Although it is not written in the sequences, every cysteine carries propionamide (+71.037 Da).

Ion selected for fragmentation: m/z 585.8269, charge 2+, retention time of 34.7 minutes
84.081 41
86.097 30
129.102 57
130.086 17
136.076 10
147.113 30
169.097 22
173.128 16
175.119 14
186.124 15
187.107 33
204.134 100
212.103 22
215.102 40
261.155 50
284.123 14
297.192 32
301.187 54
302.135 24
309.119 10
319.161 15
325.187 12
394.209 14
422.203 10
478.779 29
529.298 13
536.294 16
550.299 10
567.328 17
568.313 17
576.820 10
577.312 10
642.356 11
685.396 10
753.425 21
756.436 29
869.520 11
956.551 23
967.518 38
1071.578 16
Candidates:
1. VDSLARPIDGK	99%
PTMs: none
Formula: C50H87N15O17
Calculated mass: 1169.6404 Da
Bonds covered: 9 of 10
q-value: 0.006
Protein match: ATP synthase subunit alpha, chloroplastic (atpA, A0A891ZMQ0)
Location: 109-119
Order not fixed by the main ion series: P7-I8
Fragment matches: {"immonium K-NH3": 84.081, "immonium L/I": 86.097, "y1-H2O": 129.102, "y1-NH3": 130.086, "y1": 147.113, "y2-H2O": 186.124, "a2": 187.107, "y2": 204.134, "b2": 215.102, "b3-H2O": 284.123, "b3": 302.135, "y3": 319.161, "y9 2+": 478.779, "y5": 529.298, "y10 2+": 536.294, "precursor-H2O 2+": 576.820, "precursor-NH3 2+": 577.312, "b6": 642.356, "y6": 685.396, "y7": 756.436, "y8": 869.520, "y9": 956.551, "b9": 967.518, "y10": 1071.578}

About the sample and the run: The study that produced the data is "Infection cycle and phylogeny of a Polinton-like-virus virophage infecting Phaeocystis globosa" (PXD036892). Experimental condition: method: Q Exactive HF. Digestion was done with trypsin. Fragmentation was carried out by HCD.